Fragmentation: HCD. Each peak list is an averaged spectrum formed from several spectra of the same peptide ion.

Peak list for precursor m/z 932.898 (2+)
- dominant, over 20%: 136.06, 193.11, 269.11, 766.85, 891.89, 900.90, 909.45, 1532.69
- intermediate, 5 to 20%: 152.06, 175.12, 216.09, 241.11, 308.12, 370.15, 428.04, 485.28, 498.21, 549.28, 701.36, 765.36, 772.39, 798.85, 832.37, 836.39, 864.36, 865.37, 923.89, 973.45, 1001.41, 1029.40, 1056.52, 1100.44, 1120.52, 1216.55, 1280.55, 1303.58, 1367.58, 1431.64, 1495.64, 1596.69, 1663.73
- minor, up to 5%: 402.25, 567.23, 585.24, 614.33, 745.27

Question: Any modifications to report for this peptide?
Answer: Yes, it carries carbamidomethylation on C6 and oxidation on M12.

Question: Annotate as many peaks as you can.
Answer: 175.12 is y1 +R | 402.25 is y3 +NL | 549.28 is y4 +M[Oxidation] | 765.36 is y6 +SE | 836.39 is y7 +A | 973.45 is y8 +H | 1120.52 is y9 +F | 1280.55 is y10 +C[Carbamidomethyl] | 1367.58 is y11 +S | 1495.64 is y12 +Q | 1596.69 is y13 +T | 798.85 is y13²⁺ | 269.11 is b2 +HM | 370.15 is b3 +T | 498.21 is b4 +Q | 585.24 is b5 +S | 745.27 is b6 +C[Carbamidomethyl] | 1029.40 is b8 +FH | 1100.44 is b9 +A | 485.28 is y4-CH4SO | 614.33 is y5-CH4SO | 701.36 is y6-CH4SO | 772.39 is y7-CH4SO | 909.45 is y8-CH4SO | 1056.52 is y9-CH4SO | 1216.55 is y10-CH4SO | 1303.58 is y11-CH4SO | 1431.64 is y12-CH4SO | 1532.69 is y13-CH4SO | 766.85 is y13-CH4SO²⁺ | 1663.73 is y14-CH4SO | 567.23 is b5-H2O | 241.11 is a2 | 1001.41 is a8 | 900.90 is p-CH4SO²⁺ | 923.89 is p-H2O²⁺

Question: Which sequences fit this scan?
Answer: HMTQSC[Carbamidomethyl]FHASEM[Oxidation]NLR
Conf.: 0.99

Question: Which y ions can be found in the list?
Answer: y1, y3, y4, y6, y7, y8, y9, y10, y11, y12 and y13.